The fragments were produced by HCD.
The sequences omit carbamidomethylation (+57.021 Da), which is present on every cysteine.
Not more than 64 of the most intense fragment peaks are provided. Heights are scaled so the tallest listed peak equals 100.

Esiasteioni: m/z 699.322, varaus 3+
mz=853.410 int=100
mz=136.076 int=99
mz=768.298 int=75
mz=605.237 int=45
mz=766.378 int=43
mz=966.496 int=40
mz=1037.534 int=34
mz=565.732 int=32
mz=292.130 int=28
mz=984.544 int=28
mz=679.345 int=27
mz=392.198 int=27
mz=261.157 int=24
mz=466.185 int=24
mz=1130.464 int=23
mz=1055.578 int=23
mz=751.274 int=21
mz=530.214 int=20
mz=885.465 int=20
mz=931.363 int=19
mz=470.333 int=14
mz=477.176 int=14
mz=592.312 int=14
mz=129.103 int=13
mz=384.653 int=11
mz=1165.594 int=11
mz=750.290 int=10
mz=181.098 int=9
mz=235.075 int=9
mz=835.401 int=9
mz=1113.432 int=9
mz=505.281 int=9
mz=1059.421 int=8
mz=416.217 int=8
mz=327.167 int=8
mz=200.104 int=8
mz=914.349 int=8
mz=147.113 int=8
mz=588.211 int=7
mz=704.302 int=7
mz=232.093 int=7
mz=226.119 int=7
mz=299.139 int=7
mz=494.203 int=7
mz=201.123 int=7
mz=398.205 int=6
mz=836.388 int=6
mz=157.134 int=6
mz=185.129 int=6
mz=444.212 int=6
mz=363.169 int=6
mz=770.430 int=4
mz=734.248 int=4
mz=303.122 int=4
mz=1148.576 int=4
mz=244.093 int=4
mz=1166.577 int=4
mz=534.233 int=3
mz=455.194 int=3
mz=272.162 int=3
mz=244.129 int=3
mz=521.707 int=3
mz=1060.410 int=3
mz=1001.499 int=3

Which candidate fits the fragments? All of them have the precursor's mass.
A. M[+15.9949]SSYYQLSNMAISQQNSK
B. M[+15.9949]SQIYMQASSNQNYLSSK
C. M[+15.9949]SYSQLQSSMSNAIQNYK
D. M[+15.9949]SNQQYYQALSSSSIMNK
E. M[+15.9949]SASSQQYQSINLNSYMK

D fits best. Matched b and y ion counts: 2 for A, 2 for B, 2 for C, 18 for D and 2 for E.

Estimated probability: 99%
Peak identities: y1 147.113, y2 261.157, y3 392.198, y4 505.281, y5 592.312, y6 679.345, y7 766.378, y8 853.410, y9 966.496, y10 1037.534, y11 1165.594, b2 235.075, b4 477.176, b5 605.237, b6 768.298, b7 931.363, b8 1059.421, b9 1130.464, y1-H2O 129.103, y2-NH3 244.129, y8-H2O 835.401, y8-NH3 836.388, b5-NH3 588.211, b6-CH4SO 704.302, b6-H2O 750.290, b6-NH3 751.274, b9-NH3 1113.432, internal AL-CO 157.134, internal AL 185.129, internal QA 200.104, internal LS 201.123, internal ALS 272.162, internal QY 292.130, internal YQA 363.169, internal QYY 455.194, internal NQQY 534.233, imm. Y 136.076